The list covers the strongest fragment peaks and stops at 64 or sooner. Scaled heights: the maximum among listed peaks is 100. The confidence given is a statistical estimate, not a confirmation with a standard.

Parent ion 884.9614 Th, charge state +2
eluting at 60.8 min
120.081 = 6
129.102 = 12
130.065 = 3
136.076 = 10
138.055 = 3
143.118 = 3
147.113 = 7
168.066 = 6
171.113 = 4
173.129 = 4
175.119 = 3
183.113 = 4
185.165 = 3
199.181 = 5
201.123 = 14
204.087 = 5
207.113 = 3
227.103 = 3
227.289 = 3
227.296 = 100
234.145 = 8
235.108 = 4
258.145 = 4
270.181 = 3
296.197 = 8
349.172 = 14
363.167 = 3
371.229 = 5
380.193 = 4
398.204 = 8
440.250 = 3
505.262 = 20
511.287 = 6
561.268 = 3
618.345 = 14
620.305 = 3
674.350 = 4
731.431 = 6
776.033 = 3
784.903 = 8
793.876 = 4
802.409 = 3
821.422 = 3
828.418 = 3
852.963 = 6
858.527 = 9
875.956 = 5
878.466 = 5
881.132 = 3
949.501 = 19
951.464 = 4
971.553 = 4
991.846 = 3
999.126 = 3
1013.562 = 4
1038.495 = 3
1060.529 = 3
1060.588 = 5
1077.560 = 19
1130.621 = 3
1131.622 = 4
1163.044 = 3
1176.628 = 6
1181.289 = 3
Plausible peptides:
* LSLGSAYQAM[Oxidation]ILGVDSK (0.99)
Chemical formula: C77H129N19O26S | Error: +0.3 ppm | Matched intensity: 54% | Cleavages seen: 12 of 16 | Organism: Homo sapiens | Specificity: one end was not made by the enzyme | Order taken from the database: L3-G4, S5-Y7, G13-V14
Peak assignments:
120.081 = 6 ?
129.102 = 12 y1-18
130.065 = 3 ?
136.076 = 10 Y immonium
138.055 = 3 ?
143.118 = 3 int LG-28
147.113 = 7 y1
168.066 = 6 ?
171.113 = 4 int LG
173.129 = 4 a2
175.119 = 3 ?
183.113 = 4 b2-18
185.165 = 3 ?
199.181 = 5 ?
201.123 = 14 b2
204.087 = 5 ?
207.113 = 3 int AY-28
227.103 = 3 ?
227.289 = 3 ?
227.296 = 100 ?
234.145 = 8 y2
235.108 = 4 int AY
258.145 = 4 int SLG
270.181 = 3 int LGV
296.197 = 8 b3-18
349.172 = 14 y3
363.167 = 3 int AYQ
371.229 = 5 b4
380.193 = 4 ?
398.204 = 8 ?
440.250 = 3 b5-18
505.262 = 20 y5
511.287 = 6 b6-18
561.268 = 3 ?
618.345 = 14 y6
620.305 = 3 ?
674.350 = 4 b7-18
731.431 = 6 y7
776.033 = 3 ?
784.903 = 8 y15(2+)
793.876 = 4 ?
802.409 = 3 b8-18
821.422 = 3 ?
828.418 = 3 y16(2+)
852.963 = 6 p-64(2+)
858.527 = 9 ?
875.956 = 5 p-18(2+)
878.466 = 5 y8
881.132 = 3 ?
949.501 = 19 y9
951.464 = 4 ?
971.553 = 4 ?
991.846 = 3 ?
999.126 = 3 ?
1013.562 = 4 y10-64
1038.495 = 3 b10
1060.529 = 3 y10-17
1060.588 = 5 ?
1077.560 = 19 y10
1130.621 = 3 ?
1131.622 = 4 ?
1163.044 = 3 ?
1176.628 = 6 y11-64
1181.289 = 3 ?

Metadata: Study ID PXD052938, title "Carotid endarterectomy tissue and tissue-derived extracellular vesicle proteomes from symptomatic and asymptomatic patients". Taxonomy: Homo sapiens. Digestion enzyme: trypsin. Run on Orbitrap Exploris 480, fragmented with HCD.